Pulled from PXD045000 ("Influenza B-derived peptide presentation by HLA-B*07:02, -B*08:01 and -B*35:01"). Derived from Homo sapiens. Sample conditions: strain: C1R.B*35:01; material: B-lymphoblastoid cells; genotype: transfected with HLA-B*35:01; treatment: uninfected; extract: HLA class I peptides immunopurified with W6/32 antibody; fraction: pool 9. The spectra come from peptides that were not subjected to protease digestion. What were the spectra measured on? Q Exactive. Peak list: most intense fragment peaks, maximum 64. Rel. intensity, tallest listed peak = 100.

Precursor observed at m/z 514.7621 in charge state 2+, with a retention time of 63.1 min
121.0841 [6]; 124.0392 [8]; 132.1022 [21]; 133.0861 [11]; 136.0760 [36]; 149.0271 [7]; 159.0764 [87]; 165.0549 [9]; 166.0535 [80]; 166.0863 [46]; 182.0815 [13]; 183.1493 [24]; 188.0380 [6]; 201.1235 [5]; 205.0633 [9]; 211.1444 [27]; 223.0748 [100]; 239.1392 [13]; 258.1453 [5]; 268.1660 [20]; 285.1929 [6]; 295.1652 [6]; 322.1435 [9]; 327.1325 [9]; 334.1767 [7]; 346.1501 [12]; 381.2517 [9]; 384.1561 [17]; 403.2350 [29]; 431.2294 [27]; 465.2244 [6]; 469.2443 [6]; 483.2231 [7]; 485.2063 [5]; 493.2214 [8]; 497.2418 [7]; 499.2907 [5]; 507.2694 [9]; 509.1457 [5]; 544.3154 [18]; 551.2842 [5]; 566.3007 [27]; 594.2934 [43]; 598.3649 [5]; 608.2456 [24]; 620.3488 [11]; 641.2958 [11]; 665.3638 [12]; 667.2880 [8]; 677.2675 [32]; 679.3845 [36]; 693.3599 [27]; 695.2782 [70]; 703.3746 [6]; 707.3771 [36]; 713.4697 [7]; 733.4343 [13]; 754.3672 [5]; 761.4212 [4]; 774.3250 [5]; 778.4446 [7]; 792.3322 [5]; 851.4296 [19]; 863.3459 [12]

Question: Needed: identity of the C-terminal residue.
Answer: It is methionine (M).

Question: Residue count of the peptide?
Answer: 9 amino acid residues.

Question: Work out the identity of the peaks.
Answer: 136.08 [Y immonium], 159.08 [y2-64], 166.05 [y1], 183.15 [a2], 205.06 [y2-18], 211.14 [b2], 223.07 [y2], 258.15 [y3-64], 268.17 [int(PLG)], 322.14 [y3], 334.18 [int(LGY)], 381.25 [b4], 384.16 [int(GYY)], 431.23 [int(PLGY)], 483.22 [int(GYYV)], 485.21 [y4], 497.24 [int(LGYY)], 544.32 [b5], 594.29 [int(PLGYY)], 641.30 [y6-64], 679.38 [a6], 693.36 [int(PLGYYV)], 707.38 [b6], 851.43 [y8-64]

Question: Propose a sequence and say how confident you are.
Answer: LPLGYYVGM[Oxidation] (very strong, 99%)

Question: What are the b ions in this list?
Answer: b2, b4, b5 and b6.

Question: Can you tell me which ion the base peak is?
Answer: Peak at m/z 223.0748, assigned y2: the last 2 residues (GM), charge 1+.

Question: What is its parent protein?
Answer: E3 ubiquitin-protein ligase TM129 (TMEM129, A0AVI4), residues 66 to 74.

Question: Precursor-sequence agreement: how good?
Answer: Expected m/z 514.7597; deviation +4.7 ppm.